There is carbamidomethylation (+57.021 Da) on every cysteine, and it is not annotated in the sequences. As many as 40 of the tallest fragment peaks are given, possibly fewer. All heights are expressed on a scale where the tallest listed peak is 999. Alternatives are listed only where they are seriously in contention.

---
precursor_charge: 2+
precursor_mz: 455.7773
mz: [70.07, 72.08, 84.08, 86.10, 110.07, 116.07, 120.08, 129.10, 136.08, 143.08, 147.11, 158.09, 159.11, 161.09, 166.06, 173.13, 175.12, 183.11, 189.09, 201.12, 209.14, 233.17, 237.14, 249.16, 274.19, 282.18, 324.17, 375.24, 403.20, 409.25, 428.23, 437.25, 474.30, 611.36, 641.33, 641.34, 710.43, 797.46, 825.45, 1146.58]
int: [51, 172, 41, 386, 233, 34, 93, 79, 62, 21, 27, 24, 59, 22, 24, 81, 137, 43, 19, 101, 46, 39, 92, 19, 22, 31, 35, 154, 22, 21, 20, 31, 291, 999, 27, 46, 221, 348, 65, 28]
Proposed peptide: ISVHVTVR
Confidence: 99%
Elemental formula: C40H71N13O11 | Share of listed intensity explained: 81% | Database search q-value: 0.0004 | Protein match: 60S ribosomal protein L11 (SMACR_05964, A0A8S8ZY52) | Protein positions: 67-74 | Taxon: Sordaria macrospora | Precursor neutral mass: 909.540 Da
Assignments: 611.36 is y5; 86.10 is L/I immonium; 797.46 is y7; 474.30 is y4; 110.07 is H immonium; 710.43 is y6; 72.08 is V immonium; 375.24 is y3; 175.12 is y1; 201.12 is b2; 237.14 is internal VH; 173.13 is a2; 209.14 is internal VH-CO; 183.11 is b2-H2O; 324.17 is internal SVH; 282.18 is b3-H2O; 437.25 is b4; 158.09 is y1-NH3; 274.19 is y2; 409.25 is a4

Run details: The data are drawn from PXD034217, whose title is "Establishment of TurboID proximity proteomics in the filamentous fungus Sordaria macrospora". The sample was prepared from Sordaria macrospora. Experimental condition: material: mycelium; medium: Sordaria Westergaard's medium with 50 nM biotin and 40 mg/L arginine; time: 4 days growth; treatment: biotin boost 10 µM, 30 min; extract: biotin affinity purification (Strep-Tactin). The digestion used trypsin. Measurements were performed with Q Exactive HF as the instrument. Multiply charged fragments may be listed at their singly charged m/z, since the data were charge-deconvoluted.